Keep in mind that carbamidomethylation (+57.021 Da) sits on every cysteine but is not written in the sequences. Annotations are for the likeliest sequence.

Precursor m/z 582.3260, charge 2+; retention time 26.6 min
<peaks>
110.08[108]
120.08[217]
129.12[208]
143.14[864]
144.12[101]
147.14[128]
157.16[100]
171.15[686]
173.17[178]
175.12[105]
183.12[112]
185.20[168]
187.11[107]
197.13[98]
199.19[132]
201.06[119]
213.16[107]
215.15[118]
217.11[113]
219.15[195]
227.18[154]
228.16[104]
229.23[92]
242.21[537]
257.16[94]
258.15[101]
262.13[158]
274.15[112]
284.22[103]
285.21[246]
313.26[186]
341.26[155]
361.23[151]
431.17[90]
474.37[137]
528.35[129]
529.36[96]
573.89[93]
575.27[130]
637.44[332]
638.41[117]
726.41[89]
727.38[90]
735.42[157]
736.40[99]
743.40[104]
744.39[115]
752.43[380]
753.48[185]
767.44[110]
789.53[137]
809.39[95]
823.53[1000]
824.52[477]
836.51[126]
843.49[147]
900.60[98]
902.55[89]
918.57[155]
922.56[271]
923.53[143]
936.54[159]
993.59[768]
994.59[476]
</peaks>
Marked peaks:
175.12: y1 +R
262.13: y2 +S
474.37: y4 +VL
575.27: y5 +T
993.59: y9
171.15: b2 +LG
789.53: b8
902.55: b9 +L
157.16: y1-H2O
284.22: b3-H2O
143.14: a2
274.15: a3
361.23: a4
994.59: y9 isotope
Assignment: LGMSTVTVLSR [0.98]
Molecular formula: C49H90N14O16S
Share of listed intensity explained: 31%
Cleavages seen: 6 of 10
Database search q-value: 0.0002
Measured neutral mass: 1162.637 Da
Residues the ladder does not order: L1-G2, M3-V6

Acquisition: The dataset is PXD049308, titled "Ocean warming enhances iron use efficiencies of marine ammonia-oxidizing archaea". The biological source of the sample is Nitrosopumilus maritimus SCM1. Recorded for this sample: strain: SCM1; material: whole cells; medium: trace metal clean medium with 1 mM ammonia. Digestion protease: trypsin. Recorded on Orbitrap Fusion. Expect fragment mass errors of up to 0.5 m/z.